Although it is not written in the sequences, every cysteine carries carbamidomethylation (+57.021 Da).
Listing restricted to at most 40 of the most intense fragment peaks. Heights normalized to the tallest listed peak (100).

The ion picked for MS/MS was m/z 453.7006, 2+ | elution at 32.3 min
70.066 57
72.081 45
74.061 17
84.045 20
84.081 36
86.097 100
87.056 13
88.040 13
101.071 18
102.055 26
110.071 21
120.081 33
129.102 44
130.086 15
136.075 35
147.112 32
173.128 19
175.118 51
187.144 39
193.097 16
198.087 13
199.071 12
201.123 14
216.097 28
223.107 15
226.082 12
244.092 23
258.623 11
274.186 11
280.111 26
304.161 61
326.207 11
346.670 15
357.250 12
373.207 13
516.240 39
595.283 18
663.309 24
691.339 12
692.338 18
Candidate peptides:
- NEFPDER (fairly high)
Theoretical neutral mass: 905.3879 Da
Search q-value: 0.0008
Protein match: Glycerophosphodiester phosphodiesterase 1 (Gde1, Q9JL56)
Location: 147-153
Order taken from the database: N1-E2, P4-D5
Annotated peaks: 70.07 [P immonium] | 84.05 [E-H2O immonium] | 87.06 [a1] | 88.04 [D immonium] | 102.06 [E immonium] | 120.08 [F immonium] | 175.12 [y1] | 216.10 [a2] | 226.08 [b2-H2O] | 244.09 [b2] | 258.62 [y4++] | 304.16 [y2] | 516.24 [y4] | 663.31 [y5]

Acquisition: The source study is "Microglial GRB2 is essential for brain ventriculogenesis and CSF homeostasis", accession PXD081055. This one is from Mus musculus. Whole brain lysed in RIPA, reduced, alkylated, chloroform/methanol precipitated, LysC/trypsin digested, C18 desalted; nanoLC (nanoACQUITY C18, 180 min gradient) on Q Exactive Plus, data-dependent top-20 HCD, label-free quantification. The sample: material: whole brain; genotype: wild type (Grb2 fl/fl control). Protease used: trypsin. Instrument: Q Exactive Plus (fragmentation by HCD).